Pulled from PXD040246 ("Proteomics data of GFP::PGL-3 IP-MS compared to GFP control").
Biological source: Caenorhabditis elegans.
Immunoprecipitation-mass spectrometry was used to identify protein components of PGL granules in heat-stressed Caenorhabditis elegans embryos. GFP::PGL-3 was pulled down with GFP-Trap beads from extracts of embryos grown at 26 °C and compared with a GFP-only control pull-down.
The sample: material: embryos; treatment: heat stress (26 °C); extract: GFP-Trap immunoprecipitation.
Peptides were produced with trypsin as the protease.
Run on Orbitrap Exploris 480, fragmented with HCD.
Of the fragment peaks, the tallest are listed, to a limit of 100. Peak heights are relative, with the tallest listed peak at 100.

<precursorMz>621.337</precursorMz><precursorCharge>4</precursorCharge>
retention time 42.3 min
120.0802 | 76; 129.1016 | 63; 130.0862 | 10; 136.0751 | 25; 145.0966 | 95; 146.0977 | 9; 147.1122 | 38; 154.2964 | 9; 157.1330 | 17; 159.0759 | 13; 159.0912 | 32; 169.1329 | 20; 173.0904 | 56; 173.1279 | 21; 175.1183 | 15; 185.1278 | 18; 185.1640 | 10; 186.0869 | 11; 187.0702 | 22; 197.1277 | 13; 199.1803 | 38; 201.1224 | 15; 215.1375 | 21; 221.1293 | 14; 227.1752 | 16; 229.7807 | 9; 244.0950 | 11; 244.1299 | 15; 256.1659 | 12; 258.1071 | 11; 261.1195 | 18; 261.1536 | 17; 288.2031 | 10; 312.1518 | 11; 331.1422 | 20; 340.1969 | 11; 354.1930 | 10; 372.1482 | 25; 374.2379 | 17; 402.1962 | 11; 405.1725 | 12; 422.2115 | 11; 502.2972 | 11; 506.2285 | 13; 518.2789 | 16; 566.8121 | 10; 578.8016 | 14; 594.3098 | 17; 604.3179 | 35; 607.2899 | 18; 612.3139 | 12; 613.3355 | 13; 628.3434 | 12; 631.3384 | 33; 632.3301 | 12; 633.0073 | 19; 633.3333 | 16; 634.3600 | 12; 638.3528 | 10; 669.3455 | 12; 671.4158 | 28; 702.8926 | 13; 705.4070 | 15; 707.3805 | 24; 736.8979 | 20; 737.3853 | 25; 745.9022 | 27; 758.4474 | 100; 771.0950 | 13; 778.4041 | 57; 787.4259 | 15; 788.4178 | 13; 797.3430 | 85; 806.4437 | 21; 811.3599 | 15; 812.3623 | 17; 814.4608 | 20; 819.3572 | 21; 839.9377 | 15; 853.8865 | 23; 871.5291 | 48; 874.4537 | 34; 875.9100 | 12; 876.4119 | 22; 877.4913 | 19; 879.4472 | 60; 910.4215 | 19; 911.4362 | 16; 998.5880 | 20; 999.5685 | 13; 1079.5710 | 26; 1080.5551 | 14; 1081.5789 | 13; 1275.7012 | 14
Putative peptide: TAVGHQIVASKDPVSLTFEQLNK
ID confidence: very strong
Also possible: none
Mods: none
Monoisotopic mass: 2481.3227 Da
Source protein: Hypersensitive to pore-forming toxin protein 40 (hpo-40, Q23647)
Location: 281-303
Organism: Caenorhabditis elegans
Order taken from the database: T1-A2, V3-Q6, S10-D12, P13-V14
What each peak is: imm(F) (120.0802) | y_1-H2O (129.1016) | y_1-NH3 (130.0862) | a_2 (145.0966) | y_1 (147.1122) | b_2 (173.0904) | y_2-NH3 (244.1299) | y_2 (261.1536) | internal DPV (312.1518) | b_7++ (354.1930) | y_3 (374.2379) | internal ASKD (402.1962) | internal FEQ (405.1725) | internal VGHQ (422.2115) | y_4 (502.2972) | b_6 (594.3098) | b_12++ (604.3179) | y_5-H2O (613.3355) | y_5 (631.3384) | y_11++ (638.3528) | b_7 (707.3805) | b_15-H2O++ (736.8979) | b_15-NH3++ (737.3853) | b_15++ (745.9022) | y_6 (778.4041) | b_8 (806.4437) | b_9 (877.4913) | y_7 (879.4472) | y_9 (1079.5710) | y_11 (1275.7012)